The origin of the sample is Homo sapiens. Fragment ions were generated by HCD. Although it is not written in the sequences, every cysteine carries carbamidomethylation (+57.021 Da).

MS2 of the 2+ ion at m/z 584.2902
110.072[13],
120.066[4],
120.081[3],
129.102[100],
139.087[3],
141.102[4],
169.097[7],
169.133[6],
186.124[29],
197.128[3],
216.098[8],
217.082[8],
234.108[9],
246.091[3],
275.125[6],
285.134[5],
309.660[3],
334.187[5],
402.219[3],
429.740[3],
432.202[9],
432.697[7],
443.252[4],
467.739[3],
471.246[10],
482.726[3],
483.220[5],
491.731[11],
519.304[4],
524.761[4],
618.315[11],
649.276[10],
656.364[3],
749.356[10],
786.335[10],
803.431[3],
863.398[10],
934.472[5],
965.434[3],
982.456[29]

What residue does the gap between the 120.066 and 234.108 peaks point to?
Difference 114.042, in line with asparagine (N) (residue mass 114.043).

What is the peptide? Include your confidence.
GKPVHHFMNT
Confidence: 0.99

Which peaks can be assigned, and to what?
186.12 is b2; 982.46 is y8; 110.07 is immonium H; 618.32 is internal PVHHF; 491.73 is y8^2+; 649.28 is y5; 471.25 is internal PVHH; 749.36 is internal PVHHFM; 786.34 is y6; 234.11 is y2; 217.08 is y2-NH3; 216.10 is y2-H2O; 169.10 is b2-NH3; 169.13 is internal PV-CO; 275.13 is internal HH; 285.13 is internal HF; 483.22 is y8-NH3^2+; 334.19 is internal PVH; 934.47 is b8; 120.07 is y1; 524.76 is b9^2+; 519.30 is b5; 965.43 is y8-NH3; 803.43 is b7; 656.36 is b6; 246.09 is internal MN; 467.74 is b8^2+; 482.73 is y8-H2O^2+; 197.13 is internal PV; 402.22 is b7^2+; 120.08 is immonium F

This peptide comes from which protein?
All-trans-retinol dehydrogenase [NAD(+)] ADH7 (ADH7, P40394), residues 146 to 155.